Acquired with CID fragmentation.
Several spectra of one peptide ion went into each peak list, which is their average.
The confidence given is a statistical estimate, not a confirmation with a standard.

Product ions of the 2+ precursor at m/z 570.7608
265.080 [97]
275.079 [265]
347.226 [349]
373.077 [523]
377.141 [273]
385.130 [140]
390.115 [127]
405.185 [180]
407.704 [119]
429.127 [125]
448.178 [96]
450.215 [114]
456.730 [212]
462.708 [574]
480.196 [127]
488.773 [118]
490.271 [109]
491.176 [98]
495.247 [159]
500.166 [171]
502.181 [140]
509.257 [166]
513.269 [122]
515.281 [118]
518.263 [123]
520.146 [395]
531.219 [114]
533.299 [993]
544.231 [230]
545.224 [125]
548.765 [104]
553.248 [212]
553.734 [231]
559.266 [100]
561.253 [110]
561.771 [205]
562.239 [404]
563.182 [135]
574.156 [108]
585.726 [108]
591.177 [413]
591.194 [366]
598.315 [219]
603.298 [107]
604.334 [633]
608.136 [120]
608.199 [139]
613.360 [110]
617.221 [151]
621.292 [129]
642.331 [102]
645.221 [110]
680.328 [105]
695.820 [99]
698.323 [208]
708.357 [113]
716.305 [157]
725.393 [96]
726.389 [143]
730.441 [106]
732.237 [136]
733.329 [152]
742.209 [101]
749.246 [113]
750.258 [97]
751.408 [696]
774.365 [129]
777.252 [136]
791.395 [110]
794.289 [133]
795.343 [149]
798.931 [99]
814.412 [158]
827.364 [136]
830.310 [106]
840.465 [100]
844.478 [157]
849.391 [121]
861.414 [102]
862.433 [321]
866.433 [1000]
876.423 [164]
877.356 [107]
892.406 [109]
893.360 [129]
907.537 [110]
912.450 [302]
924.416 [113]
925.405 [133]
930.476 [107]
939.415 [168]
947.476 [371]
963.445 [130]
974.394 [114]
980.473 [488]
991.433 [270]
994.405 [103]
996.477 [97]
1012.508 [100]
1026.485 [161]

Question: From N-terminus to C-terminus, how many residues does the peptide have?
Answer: The peptide has 9 residues.

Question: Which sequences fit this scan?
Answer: C[Carbamidomethyl]NDFAWVTK [0.99]

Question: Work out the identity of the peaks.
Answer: b2 = 275.079, y3 = 347.226, b3-NH3 = 373.077, internal NDF = 377.141, internal FAW = 405.185, internal NDFA = 448.178, b4-NH3 = 520.146, y4 = 533.299, parent-NH3²⁺ = 562.239, b5-NH3 = 591.194, y5 = 604.334, b5 = 608.199, y6 = 751.408, b6-NH3 = 777.252, b6 = 794.289, y7-NH3 = 849.391, y7 = 866.433, b7 = 893.360, y8-NH3 = 963.445, y8 = 980.473, b8 = 994.405

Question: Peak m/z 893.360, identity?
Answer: For m/z 893.360, the assignment is b7: the first 7 residues (CNDFAWV), charge 1+.

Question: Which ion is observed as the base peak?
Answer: m/z 866.433 is y7: the last 7 residues (DFAWVTK), charge 1+.

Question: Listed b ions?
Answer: b2, b5, b6, b7 and b8.